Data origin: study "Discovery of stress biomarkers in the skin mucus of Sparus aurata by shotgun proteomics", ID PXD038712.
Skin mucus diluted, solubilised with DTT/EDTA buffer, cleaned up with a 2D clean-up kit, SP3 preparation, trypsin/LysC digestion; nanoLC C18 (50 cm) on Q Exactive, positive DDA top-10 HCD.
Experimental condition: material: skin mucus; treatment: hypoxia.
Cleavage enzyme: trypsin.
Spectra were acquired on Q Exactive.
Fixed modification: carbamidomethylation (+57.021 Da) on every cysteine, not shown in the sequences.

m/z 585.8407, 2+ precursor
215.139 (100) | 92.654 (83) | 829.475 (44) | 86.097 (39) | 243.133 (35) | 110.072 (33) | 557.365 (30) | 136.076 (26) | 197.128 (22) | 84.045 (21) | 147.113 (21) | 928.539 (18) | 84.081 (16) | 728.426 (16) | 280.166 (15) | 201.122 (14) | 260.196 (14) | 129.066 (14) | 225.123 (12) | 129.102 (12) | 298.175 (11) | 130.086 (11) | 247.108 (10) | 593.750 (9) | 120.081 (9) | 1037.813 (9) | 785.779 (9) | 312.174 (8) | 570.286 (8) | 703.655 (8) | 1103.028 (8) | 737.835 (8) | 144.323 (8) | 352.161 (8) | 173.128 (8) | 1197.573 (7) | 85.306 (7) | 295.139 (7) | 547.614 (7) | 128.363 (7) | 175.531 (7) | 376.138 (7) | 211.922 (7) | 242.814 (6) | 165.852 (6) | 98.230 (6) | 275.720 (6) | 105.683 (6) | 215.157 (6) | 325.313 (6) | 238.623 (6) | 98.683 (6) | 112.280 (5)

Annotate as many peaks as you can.
a2 = 215.14; y8 = 829.48; imm. L/I = 86.10; b2 = 243.13; y5 = 557.37; imm. E-18 = 84.05; y1 = 147.11; y9 = 928.54; imm. K-17 = 84.08; y7 = 728.43; int. PTV-18 = 280.17; int. VT = 201.12; y2 = 260.20; b2-18 = 225.12; y1-18 = 129.10; int. PTV = 298.18; y1-17 = 130.09; int. VT-28 = 173.13

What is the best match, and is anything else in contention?
EIVTGNPTVIK (0.99)